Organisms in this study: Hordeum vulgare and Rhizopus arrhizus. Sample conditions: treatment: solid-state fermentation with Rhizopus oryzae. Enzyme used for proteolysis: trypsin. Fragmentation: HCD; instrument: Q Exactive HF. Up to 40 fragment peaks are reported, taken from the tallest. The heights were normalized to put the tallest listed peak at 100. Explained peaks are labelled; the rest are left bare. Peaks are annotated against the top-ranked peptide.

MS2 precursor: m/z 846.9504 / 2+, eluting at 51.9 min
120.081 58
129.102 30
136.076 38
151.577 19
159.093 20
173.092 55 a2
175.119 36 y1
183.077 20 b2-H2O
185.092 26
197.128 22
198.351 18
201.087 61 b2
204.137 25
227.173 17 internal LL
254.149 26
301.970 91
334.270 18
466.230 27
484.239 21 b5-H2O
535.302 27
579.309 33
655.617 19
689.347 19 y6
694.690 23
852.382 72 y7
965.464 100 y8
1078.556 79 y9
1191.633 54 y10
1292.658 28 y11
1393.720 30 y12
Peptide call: EAVTTLLLM(diox)VNEATR (confidence 0.90)
Elemental formula: C71H125N19O26S
Calculated mass: 1691.8764 Da
Error: +5.8 ppm
Share of listed intensity explained: 53%
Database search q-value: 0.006